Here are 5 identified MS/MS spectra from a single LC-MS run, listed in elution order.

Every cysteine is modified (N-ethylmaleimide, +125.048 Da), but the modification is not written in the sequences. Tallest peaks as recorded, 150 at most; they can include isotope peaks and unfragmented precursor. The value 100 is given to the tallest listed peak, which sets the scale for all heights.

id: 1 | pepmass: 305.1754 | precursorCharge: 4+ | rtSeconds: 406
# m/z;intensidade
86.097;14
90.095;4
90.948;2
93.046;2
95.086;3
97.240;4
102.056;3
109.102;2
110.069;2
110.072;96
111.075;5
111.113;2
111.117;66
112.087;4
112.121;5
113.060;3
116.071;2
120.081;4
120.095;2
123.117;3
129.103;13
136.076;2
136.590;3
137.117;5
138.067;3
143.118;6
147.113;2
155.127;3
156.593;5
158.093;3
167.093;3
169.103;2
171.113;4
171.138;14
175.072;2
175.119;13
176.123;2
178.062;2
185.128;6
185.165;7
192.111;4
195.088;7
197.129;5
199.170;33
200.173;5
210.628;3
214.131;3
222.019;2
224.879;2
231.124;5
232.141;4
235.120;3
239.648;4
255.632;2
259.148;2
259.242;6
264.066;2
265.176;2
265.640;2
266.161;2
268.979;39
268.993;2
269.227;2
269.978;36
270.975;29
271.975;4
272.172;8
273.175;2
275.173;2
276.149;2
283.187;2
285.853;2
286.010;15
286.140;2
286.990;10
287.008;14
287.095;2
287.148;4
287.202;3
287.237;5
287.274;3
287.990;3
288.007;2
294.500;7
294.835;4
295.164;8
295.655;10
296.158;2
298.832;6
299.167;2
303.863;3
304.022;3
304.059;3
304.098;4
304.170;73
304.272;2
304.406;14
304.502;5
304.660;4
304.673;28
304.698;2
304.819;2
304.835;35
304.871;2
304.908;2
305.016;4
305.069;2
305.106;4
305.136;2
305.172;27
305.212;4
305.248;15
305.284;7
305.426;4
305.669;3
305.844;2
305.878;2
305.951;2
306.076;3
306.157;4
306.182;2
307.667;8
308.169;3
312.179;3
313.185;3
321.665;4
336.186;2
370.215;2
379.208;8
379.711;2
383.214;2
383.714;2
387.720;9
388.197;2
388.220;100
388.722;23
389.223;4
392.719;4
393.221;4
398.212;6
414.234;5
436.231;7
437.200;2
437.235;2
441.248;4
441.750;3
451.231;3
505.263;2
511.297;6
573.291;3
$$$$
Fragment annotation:
175.119: y1
272.172: y2
136.590: y2(2+)
392.719: y7(2+)
441.248: y8(2+)
294.500: y8(3+)
169.103: b3(2+)
158.093: y1-17
511.297: y4-18
336.186: b7-18(2+)
305.172: p(4+)
102.056: immonium E
110.072: immonium H
112.087: immonium R-17
111.075: immonium H isotope
176.123: y1 isotope
273.175: y2 isotope
294.835: y8(3+) isotope
393.221: y7(2+) isotope
441.750: y8(2+) isotope
Peptide call: AKHPPGTEKPR, high
Mass error: +4.0 ppm | Precursor neutral mass: 1216.672 Da | Order taken from the database: A1-H3, P5-K9

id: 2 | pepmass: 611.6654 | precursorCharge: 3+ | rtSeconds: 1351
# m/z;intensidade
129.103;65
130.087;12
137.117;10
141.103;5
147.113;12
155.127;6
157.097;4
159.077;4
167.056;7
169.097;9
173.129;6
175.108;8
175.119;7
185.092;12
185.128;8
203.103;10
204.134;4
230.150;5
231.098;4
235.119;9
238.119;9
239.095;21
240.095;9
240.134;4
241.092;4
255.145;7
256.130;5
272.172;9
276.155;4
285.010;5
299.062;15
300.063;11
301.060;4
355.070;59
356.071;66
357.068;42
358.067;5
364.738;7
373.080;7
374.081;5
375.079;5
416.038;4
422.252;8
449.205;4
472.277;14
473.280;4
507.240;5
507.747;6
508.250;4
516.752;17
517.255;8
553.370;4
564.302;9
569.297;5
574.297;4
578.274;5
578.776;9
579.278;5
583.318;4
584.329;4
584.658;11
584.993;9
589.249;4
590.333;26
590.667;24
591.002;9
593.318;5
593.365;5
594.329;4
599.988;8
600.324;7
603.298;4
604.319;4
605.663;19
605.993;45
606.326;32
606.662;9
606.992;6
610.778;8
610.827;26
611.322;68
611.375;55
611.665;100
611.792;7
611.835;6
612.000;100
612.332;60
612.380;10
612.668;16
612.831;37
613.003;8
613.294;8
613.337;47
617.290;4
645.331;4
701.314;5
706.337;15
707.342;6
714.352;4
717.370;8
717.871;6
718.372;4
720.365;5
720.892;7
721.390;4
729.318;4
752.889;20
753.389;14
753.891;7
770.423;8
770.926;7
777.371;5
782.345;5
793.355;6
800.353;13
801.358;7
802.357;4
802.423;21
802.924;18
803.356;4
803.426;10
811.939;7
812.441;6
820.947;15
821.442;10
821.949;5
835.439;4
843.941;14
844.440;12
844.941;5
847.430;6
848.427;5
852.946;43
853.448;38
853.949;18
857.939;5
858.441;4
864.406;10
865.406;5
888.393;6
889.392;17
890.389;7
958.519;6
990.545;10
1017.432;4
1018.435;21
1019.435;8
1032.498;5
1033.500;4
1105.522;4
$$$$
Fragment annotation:
147.113: y1
276.155: y2
472.277: y4
364.738: y6(2+)
422.252: y7(2+)
958.519: y8
717.370: y12(2+)
752.889: y13(2+)
802.423: y14(2+)
852.946: y15(2+)
230.150: b2
1105.522: b10
843.941: b15(2+)
129.103: y1-18
130.087: y1-17
720.892: y13-64(2+)
770.423: y14-64(2+)
820.947: y15-64(2+)
590.333: p-64(3+)
605.663: p-18(3+)
605.993: p-17(3+)
611.665: p(3+)
473.280: y4 isotope
590.667: p-64(3+) isotope
591.002: p-64(3+) 2nd isotope
606.326: p-17(3+) isotope
606.662: p-17(3+) 2nd isotope
606.992: p-17(3+) 3rd isotope
612.000: p(3+) isotope
612.332: p(3+) 2nd isotope
612.668: p(3+) 3rd isotope
717.871: y12(2+) isotope
718.372: y12(2+) 2nd isotope
721.390: y13-64(2+) isotope
753.389: y13(2+) isotope
753.891: y13(2+) 2nd isotope
770.926: y14-64(2+) isotope
802.924: y14(2+) isotope
803.426: y14(2+) 2nd isotope
821.442: y15-64(2+) isotope
821.949: y15-64(2+) 2nd isotope
844.440: b15(2+) isotope
844.941: b15(2+) 2nd isotope
853.448: y15(2+) isotope
853.949: y15(2+) 2nd isotope
Peptide call: KTVASM[+15.9949]IQDDKKPVEK, very high
Mass error: +1.6 ppm | Precursor neutral mass: 1831.974 Da | Order taken from the database: S5-Q8, P13-V14

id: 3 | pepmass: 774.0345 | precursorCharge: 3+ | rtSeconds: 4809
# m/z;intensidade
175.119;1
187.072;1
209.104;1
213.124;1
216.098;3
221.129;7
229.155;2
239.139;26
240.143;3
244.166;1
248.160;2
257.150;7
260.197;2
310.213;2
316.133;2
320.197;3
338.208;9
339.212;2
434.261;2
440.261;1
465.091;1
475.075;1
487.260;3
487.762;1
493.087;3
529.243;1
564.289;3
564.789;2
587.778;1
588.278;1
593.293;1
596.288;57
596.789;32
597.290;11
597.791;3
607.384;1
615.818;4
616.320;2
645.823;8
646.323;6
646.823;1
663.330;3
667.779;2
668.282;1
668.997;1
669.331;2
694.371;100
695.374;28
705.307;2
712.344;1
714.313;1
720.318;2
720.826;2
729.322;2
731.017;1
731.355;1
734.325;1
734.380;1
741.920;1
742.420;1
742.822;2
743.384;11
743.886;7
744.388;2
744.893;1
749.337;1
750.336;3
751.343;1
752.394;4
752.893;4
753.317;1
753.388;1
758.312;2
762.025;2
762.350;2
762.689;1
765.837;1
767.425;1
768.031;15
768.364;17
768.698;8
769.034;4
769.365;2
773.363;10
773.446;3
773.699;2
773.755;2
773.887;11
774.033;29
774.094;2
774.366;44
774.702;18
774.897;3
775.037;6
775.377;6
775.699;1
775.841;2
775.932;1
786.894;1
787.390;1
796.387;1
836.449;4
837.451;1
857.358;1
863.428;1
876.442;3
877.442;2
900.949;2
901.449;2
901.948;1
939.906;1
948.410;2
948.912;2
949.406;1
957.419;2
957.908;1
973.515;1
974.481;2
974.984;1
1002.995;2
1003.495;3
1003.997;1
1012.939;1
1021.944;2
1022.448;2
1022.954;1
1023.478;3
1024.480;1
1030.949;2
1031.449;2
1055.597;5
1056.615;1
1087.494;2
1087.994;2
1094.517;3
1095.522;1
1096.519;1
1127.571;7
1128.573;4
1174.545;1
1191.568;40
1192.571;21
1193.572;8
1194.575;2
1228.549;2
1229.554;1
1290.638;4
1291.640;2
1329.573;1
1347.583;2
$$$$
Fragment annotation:
260.197: y2
607.384: y5
836.449: y8
973.515: y9
487.260: y9(2+)
786.894: y14(2+)
900.949: y16(2+)
974.481: y17(2+)
1002.995: y18(2+)
668.997: y18(3+)
731.017: y20(3+)
187.072: b2
1347.583: b12
742.822: b13(2+)
857.358: b16(2+)
957.419: b18(2+)
1030.949: b19(2+)
1087.494: b20(2+)
1329.573: b12-18
948.410: b18-18(2+)
1021.944: b19-18(2+)
768.031: p-18(3+)
774.033: p(3+)
487.762: y9(2+) isotope
669.331: y18(3+) isotope
731.355: y20(3+) isotope
768.364: p-18(3+) isotope
768.698: p-18(3+) 2nd isotope
769.034: p-18(3+) 3rd isotope
774.366: p(3+) isotope
774.702: p(3+) 2nd isotope
775.037: p(3+) 3rd isotope
787.390: y14(2+) isotope
837.451: y8 isotope
901.449: y16(2+) isotope
901.948: y16(2+) 2nd isotope
948.912: b18-18(2+) isotope
949.406: b18-18(2+) 2nd isotope
974.984: y17(2+) isotope
1003.495: y18(2+) isotope
1003.997: y18(2+) 2nd isotope
1022.448: b19-18(2+) isotope
1022.954: b19-18(2+) 2nd isotope
1031.449: b19(2+) isotope
1087.994: b20(2+) isotope
Peptide call: EGEGFEVNREAEHGGDVTFLK, high
Mass error: +2.1 ppm | Precursor neutral mass: 2319.082 Da | Order taken from the database: E6-V7, N8-E12, G14-D16, V17-T18

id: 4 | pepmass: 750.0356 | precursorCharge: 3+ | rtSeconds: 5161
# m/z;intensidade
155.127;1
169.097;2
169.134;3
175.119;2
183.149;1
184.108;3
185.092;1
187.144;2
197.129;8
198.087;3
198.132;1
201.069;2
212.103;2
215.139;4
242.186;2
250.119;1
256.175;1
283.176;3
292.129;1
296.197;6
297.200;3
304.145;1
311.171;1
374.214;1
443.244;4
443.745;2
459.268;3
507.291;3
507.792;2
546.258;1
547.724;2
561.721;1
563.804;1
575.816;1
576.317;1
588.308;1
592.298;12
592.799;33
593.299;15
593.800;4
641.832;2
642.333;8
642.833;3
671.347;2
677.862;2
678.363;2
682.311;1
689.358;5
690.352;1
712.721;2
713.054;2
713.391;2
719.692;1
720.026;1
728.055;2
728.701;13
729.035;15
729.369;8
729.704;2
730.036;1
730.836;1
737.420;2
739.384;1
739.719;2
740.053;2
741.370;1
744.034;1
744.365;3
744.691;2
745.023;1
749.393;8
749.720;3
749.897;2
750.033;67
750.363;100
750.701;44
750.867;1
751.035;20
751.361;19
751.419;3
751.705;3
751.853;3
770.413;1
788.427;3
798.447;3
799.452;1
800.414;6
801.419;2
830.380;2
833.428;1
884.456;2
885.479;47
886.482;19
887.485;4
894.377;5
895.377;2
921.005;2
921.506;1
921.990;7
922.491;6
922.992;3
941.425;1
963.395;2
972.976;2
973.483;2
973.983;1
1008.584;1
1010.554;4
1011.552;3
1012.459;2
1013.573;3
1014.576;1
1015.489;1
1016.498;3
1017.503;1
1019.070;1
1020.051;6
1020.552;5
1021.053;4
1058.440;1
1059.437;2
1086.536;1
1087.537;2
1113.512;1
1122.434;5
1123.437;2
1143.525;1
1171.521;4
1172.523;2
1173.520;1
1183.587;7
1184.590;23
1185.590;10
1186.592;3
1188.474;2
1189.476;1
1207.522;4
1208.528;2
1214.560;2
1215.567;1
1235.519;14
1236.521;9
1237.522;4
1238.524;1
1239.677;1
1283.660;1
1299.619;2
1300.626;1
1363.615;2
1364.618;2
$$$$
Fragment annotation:
175.119: y1
459.268: y4
588.308: y5
689.358: y6
788.427: y7
885.479: y8
443.244: y8(2+)
1013.573: y9
507.291: y9(2+)
677.862: y11(2+)
972.976: y17(2+)
304.145: b2
894.377: b8
1122.434: b9
561.721: b9(2+)
1235.519: b10
1363.615: b11
682.311: b11(2+)
730.836: b12(2+)
671.347: y6-18
770.413: y7-18
830.380: b8-64
1058.440: b9-64
1171.521: b10-64
1299.619: b11-64
1207.522: a10
728.701: p-64(3+)
744.034: p-18(3+)
744.365: p-17(3+)
750.033: p(3+)
292.129: int(FSG)
443.745: y8(2+) isotope
507.792: y9(2+) isotope
678.363: y11(2+) isotope
729.035: p-64(3+) isotope
729.369: p-64(3+) 2nd isotope
729.704: p-64(3+) 3rd isotope
750.363: p(3+) isotope
750.701: p(3+) 2nd isotope
751.035: p(3+) 3rd isotope
886.482: y8 isotope
887.485: y8 2nd isotope
895.377: b8 isotope
973.483: y17(2+) isotope
973.983: y17(2+) 2nd isotope
1014.576: y9 isotope
1123.437: b9 isotope
1172.523: b10-64 isotope
1173.520: b10-64 2nd isotope
1208.528: a10 isotope
1236.521: b10 isotope
1237.522: b10 2nd isotope
1238.524: b10 3rd isotope
1300.626: b11-64 isotope
1364.618: b11 isotope
Peptide call: M[+15.9949]RPFSGSDCLKPVTEGINR, very high
Mass error: +3.3 ppm | Precursor neutral mass: 2247.085 Da | Order taken from the database: M1-R2, P3-D8, G16-N18

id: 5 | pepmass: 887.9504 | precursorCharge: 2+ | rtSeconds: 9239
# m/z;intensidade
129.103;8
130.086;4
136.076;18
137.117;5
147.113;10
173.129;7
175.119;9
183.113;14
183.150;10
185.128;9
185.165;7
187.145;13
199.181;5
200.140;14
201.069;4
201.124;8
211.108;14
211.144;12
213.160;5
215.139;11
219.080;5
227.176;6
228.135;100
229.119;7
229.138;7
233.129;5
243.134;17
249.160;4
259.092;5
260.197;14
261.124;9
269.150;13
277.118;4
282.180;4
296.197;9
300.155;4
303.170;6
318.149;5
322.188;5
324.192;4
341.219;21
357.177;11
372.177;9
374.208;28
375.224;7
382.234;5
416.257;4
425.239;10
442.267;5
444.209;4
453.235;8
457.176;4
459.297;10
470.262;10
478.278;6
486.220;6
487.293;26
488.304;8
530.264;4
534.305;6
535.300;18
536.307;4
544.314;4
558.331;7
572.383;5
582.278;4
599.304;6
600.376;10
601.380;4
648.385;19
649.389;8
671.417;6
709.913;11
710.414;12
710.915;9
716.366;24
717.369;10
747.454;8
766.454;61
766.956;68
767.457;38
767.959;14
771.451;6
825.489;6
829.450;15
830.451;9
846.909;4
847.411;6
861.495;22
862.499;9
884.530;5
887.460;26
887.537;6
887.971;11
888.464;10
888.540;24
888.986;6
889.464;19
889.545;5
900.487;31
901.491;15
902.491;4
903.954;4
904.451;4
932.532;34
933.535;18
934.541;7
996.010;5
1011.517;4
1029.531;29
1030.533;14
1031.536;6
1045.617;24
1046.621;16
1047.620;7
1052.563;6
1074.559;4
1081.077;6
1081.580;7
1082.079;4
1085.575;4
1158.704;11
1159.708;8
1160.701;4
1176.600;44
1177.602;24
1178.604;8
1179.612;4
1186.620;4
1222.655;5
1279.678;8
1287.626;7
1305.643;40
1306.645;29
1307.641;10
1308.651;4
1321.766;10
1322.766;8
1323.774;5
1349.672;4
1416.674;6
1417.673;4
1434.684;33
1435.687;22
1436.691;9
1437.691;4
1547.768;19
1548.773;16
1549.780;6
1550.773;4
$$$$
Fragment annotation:
147.113: y1
260.197: y2
375.224: y3
488.304: y4
716.366: y5
829.450: y6
900.487: y7
1029.531: y8
1176.600: y9
1305.643: y10
1434.684: y11
1547.768: y12
228.135: b2
341.219: b3
470.262: b4
599.304: b5
129.103: y1-18
130.086: y1-17
1011.517: y8-18
1287.626: y10-18
1416.674: y11-18
211.108: b2-17
324.192: b3-17
453.235: b4-17
582.278: b5-17
200.140: a2
442.267: a4
357.177: int(NLE)
372.177: int(LEE)
457.176: int(CLD)
486.220: int(NLEE)
229.138: b2 isotope
717.369: y5 isotope
830.451: y6 isotope
901.491: y7 isotope
902.491: y7 2nd isotope
1030.533: y8 isotope
1031.536: y8 2nd isotope
1177.602: y9 isotope
1178.604: y9 2nd isotope
1179.612: y9 3rd isotope
1306.645: y10 isotope
1307.641: y10 2nd isotope
1308.651: y10 3rd isotope
1417.673: y11-18 isotope
1435.687: y11 isotope
1436.691: y11 2nd isotope
1437.691: y11 3rd isotope
1548.773: y12 isotope
1549.780: y12 2nd isotope
1550.773: y12 3rd isotope
Peptide call: LNLEEFEALCLDLK, very high
Mass error: +0.2 ppm | Precursor neutral mass: 1773.886 Da | Order taken from the database: L1-N2

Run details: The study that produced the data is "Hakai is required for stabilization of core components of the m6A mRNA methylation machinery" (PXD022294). The sample material stems from Drosophila melanogaster. Conditions of this sample: strain: S2R+; material: cells; silac mix: Hakai knockdown (heavy) vs lacZ control knockdown (light), forward. Digestion protease: trypsin. MS/MS on Q Exactive Plus, fragmentation by HCD.